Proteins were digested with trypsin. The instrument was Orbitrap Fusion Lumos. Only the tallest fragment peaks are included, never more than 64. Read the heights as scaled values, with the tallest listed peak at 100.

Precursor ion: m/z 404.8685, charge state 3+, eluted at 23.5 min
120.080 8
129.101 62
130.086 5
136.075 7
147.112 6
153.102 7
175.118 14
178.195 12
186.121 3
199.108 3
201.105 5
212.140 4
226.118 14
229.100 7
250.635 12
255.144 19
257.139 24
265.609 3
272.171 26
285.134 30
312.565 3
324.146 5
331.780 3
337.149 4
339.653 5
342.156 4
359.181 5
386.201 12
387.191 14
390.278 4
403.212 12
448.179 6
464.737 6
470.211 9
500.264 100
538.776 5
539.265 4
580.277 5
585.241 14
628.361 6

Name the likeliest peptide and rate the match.
HFGQDKPMPR (very high)

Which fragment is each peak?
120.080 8 immonium F
129.101 62 ?
130.086 5 ?
136.075 7 ?
147.112 6 ?
153.102 7 ?
175.118 14 y1
178.195 12 ?
186.121 3 ?
199.108 3 ?
201.105 5 internal-PM-CO
212.140 4 ?
226.118 14 ?
229.100 7 internal-PM
250.635 12 y4(2+)
255.144 19 y2-NH3
257.139 24 a2
265.609 3 ?
272.171 26 y2
285.134 30 b2
312.565 3 ?
324.146 5 b3-H2O
331.780 3 ?
337.149 4 ?
339.653 5 ?
342.156 4 b3
359.181 5 y9(3+)
386.201 12 ?
387.191 14 ?
390.278 4 ?
403.212 12 y3
448.179 6 internal-FGQD
464.737 6 y8(2+)
470.211 9 b4
500.264 100 y4
538.776 5 ?
539.265 4 ?
580.277 5 ?
585.241 14 b5
628.361 6 y5